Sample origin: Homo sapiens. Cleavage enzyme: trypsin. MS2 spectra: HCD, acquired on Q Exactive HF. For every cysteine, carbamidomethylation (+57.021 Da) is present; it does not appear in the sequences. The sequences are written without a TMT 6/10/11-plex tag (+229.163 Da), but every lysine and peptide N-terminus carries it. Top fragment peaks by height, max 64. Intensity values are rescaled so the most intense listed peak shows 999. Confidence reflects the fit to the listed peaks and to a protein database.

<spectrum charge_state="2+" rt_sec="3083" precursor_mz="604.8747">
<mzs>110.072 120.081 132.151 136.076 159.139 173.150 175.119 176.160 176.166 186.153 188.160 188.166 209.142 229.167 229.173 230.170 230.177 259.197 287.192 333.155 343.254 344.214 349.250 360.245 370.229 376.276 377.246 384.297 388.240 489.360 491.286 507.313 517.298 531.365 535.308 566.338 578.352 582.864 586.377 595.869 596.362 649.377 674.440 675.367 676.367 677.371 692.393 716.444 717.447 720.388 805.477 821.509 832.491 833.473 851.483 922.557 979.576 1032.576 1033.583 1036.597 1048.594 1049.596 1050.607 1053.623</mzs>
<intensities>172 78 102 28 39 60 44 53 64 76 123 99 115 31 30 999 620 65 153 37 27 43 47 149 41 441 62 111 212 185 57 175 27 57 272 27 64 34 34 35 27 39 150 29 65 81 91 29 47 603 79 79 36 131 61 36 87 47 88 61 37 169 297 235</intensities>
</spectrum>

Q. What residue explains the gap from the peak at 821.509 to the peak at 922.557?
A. Between the peaks lies a gap of 101.048, matching threonine (T), for which the residue mass is 101.048.

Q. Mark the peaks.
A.
mz,ion
376.276,y1
489.360,y2
674.440,y4
821.509,y5
922.557,y6
287.192,b1
388.240,b2
535.308,b3
720.388,b5
833.473,b6
586.377,y3-NH3
370.229,b2-H2O
517.298,b3-H2O
259.197,a1
360.245,a2
507.313,a3
692.393,a5
805.477,a6
595.869,precursor-H2O++
596.362,precursor-NH3++
333.155,int. FAN
120.081,imm. F
230.170,whole tag

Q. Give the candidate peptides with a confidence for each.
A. GTFANIK
Confidence: 98%

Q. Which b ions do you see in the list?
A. b1, b2, b3, b5 and b6.

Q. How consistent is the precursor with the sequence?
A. Calculation gives m/z 604.8738, hence an error of +1.5 ppm.